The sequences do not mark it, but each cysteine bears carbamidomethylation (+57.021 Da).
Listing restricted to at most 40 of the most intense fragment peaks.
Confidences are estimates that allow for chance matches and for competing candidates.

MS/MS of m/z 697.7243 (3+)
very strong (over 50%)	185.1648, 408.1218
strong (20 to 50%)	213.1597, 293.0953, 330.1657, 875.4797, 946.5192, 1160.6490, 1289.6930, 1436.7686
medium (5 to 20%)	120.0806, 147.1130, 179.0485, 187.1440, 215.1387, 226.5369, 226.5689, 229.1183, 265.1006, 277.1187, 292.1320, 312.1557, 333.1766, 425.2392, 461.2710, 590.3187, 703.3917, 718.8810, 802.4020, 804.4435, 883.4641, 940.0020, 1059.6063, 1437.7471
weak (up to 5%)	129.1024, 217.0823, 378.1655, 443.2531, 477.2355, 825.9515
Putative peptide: LVIDTLFETIAATLEKGEK
Assignment confidence: 0.99
Mods: none
Calculated mass: 2090.1511 Da
Cleavages seen: 15 of 18
Protein's organism: Fervidobacterium changbaicum
Neutral mass: 2090.151 Da
Peak assignments:
m/z 120.08: imm. F
m/z 129.10: y1-H2O
m/z 147.11: y1
m/z 185.16: a2
m/z 187.14: int. TL-CO
m/z 213.16: b2
m/z 215.14: int. TL
m/z 217.08: int. DT
m/z 229.12: int. ID
m/z 277.12: int. FE
m/z 312.16: int. IDT-H2O
m/z 330.17: int. IDT
m/z 333.18: y3
m/z 378.17: int. FET
m/z 443.25: int. IDTL
m/z 461.27: y4
m/z 477.24: int. DTLF
m/z 590.32: y5
m/z 703.39: y6
m/z 718.88: y13 2+
m/z 804.44: y7
m/z 825.95: y15 2+
m/z 875.48: y8
m/z 883.46: y16 2+
m/z 940.00: y17 2+
m/z 946.52: y9
m/z 1059.61: y10
m/z 1160.65: y11
m/z 1289.69: y12
m/z 1436.77: y13

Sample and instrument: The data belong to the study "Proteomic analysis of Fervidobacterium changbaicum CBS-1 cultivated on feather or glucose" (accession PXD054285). Organism: Fervidobacterium changbaicum. Proteins were subjected to digestion with trypsin. The instrument in this experiment was Orbitrap Exploris 480.